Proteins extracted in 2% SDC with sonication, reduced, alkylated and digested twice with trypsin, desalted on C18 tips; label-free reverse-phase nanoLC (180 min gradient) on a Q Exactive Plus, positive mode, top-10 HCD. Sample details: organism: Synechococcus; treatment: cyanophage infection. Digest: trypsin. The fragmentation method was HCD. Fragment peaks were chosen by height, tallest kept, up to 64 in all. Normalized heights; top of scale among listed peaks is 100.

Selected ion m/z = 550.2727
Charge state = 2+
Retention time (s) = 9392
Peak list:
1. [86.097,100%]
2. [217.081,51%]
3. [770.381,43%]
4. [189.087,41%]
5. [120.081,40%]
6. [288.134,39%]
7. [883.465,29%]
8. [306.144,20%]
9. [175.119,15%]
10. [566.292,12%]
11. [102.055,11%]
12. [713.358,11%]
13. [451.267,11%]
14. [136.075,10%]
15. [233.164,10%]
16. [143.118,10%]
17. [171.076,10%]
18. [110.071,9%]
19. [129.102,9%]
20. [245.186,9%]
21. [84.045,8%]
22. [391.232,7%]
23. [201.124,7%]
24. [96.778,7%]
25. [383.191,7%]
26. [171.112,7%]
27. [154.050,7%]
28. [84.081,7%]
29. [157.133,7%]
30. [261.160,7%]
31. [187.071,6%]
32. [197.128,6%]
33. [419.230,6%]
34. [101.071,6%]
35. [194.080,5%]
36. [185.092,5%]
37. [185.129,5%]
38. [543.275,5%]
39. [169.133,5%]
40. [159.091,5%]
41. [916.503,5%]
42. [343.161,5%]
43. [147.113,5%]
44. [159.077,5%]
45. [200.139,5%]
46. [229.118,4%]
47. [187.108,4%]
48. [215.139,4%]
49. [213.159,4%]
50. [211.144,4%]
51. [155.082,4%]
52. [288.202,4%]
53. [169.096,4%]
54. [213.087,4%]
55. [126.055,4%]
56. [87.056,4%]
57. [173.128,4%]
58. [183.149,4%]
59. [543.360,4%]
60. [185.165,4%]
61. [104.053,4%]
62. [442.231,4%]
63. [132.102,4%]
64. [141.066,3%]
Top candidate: SELGFDYLR (0.80); SEIGFDYLR (0.15)
Fragment ions under the best match:
84.045	immonium E-H2O
86.097	immonium L/I
102.055	immonium E
120.081	immonium F
136.075	immonium Y
143.118	internal LG-CO
171.112	internal LG
175.119	y(1)+
189.087	a(2)+
217.081	b(2)+
288.202	y(2)+
451.267	y(3)+
566.292	y(4)+
713.358	y(5)+
770.381	y(6)+
883.465	y(7)+